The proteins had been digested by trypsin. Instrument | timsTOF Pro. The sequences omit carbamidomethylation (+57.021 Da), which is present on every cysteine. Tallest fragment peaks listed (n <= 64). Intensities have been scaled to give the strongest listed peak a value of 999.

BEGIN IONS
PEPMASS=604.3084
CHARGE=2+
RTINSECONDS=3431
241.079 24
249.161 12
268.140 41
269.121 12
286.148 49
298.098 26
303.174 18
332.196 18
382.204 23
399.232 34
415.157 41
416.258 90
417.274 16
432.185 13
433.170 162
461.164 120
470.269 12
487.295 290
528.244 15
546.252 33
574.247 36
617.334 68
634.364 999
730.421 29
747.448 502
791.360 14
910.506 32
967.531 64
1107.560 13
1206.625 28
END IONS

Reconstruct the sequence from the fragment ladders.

The neutral mass of the precursor (m/z 604.3084, 2+) is 1206.602 Da.

From a start of water plus a proton (19.018), the y ions read from the C-terminal end:
y2 303.174: +284.156 = maybe Q + R; order not shown
y3 416.258: +113.084 = L/I
y4 487.295: +71.037 = A
y5 634.364: +147.069 = F
y6 747.448: +113.084 = L/I
y7 910.506: +163.058 = Y
y8 967.531: +57.025 = G
From the last y ion to the intact peptide (MH+): 240.08 = an unread stretch

With a proton (1.007) as the starting point, the b ladder from the N-terminus reads:
b? 241.079: +240.072 = an unread stretch
b? 298.098: +57.019 = G
b? 461.164: +163.066 = Y
b? 574.247: +113.083 = L/I

What the steps support is <gap 240.072>GYLFAL<gap 284.156>; they leave the rest open. Read L as L or I.

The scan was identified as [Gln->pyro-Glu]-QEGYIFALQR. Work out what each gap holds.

240.072: [Gln->pyro-Glu]-QE, 240.075 by calculation
284.156: QR, 284.160 by calculation
The peptide's calculated mass is 1206.603 Da.

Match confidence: confident, 99%
Assigned peaks: 634.364 -> y5; 747.448 -> y6; 487.295 -> y4; 433.170 -> a4; 461.164 -> b4; 416.258 -> y3; 617.334 -> y5-NH3; 967.531 -> y8; 286.148 -> y2-NH3; 574.247 -> b5; 399.232 -> y3-NH3; 546.252 -> a5; 910.506 -> y7; 730.421 -> y6-NH3; 298.098 -> b3; 241.079 -> b2; 332.196 -> IFA internal; 303.174 -> y2; 470.269 -> y4-NH3